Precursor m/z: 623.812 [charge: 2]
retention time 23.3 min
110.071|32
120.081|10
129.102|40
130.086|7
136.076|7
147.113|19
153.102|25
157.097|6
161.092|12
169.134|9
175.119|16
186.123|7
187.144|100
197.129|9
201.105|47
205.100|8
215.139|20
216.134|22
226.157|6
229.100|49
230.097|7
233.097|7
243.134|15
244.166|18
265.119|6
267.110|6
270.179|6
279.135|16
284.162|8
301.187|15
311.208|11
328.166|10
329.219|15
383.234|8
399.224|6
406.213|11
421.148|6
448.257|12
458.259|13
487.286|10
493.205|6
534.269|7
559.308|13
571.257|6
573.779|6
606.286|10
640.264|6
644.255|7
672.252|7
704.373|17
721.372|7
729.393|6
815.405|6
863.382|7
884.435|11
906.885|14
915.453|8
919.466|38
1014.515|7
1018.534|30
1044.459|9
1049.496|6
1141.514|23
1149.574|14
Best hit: PMVSQGLQC(cam)VK
Confidence: near certain
Theoretical neutral mass: 1245.6210 Da
Share of listed intensity explained: 32%
Cleavages seen: 7 of 10
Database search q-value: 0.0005
Protein's organism: Bos taurus
Precursor neutral mass: 1245.609 Da
Termini: one end was not made by the enzyme
Order not shown by the fragments: S4-Q5, G6-L7, C9-V10
What each peak is: 229.100 b(2); 201.105 a(2); 129.102 y(1)-18; 919.466 y(8); 1018.534 y(9); 147.113 y(1); 704.373 y(6); 1149.574 y(10); 406.213 y(3); 328.166 b(3); 130.086 y(1)-17; 534.269 y(4); 815.405 y(7)-17

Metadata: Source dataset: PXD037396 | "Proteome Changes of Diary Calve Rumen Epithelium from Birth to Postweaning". Material from Bos taurus was analysed. Experimental condition: strain: Holstein; material: rumen epithelium. Proteins were digested with trypsin. Spectra were recorded on Q Exactive HF using HCD fragmentation.